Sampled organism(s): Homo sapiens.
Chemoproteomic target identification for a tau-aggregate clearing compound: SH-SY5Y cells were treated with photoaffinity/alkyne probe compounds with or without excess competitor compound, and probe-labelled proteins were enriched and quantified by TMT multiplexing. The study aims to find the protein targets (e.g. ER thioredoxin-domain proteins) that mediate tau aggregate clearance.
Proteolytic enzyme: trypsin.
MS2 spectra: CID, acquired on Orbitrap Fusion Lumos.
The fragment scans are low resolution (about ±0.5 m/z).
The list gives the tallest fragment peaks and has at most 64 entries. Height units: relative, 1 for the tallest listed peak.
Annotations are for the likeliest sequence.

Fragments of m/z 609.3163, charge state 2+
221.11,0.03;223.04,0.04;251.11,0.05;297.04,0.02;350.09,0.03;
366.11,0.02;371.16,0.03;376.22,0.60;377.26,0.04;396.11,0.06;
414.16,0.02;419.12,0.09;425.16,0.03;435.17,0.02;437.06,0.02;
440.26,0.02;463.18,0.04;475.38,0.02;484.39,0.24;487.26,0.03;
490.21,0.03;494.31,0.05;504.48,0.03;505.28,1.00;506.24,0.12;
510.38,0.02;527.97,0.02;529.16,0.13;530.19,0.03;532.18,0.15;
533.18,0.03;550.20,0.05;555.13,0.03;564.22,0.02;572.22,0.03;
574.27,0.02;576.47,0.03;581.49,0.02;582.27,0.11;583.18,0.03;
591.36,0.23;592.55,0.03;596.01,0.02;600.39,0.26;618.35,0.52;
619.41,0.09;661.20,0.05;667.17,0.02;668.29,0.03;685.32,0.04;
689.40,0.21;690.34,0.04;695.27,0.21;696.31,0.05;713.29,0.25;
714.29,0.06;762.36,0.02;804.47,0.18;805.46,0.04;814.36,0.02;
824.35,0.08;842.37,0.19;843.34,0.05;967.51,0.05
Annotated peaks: 223.04 = a2, 251.11 = b2, 376.22 = y1, 377.26 = y1+i, 396.11 = b3-18, 414.16 = b3, 484.39 = y6(2+), 487.26 = y2-18, 505.28 = y2, 506.24 = y2+i, 529.16 = b4, 530.19 = b4+i, 572.22 = a5, 582.27 = b5-18, 583.18 = b5-18+i, 618.35 = y3, 619.41 = y3+i, 685.32 = a6, 689.40 = y4, 690.34 = y4+i, 695.27 = b6-18, 696.31 = b6-18+i, 713.29 = b6, 714.29 = b6+i, 804.47 = y5, 805.46 = y5+i, 814.36 = a7, 824.35 = b7-18, 842.37 = b7, 843.34 = b7+i, 967.51 = y6
Possible peptides:
  YSYDALEK[TMT6plex] | very strong
PTMs: a TMT 6/10/11-plex tag on K8 | Theoretical neutral mass: 1216.6179 Da | Error: +0.2 ppm | Matched intensity: 75% | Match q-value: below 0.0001 | Taxon: Homo sapiens | Stretches of unproven order: Y1-S2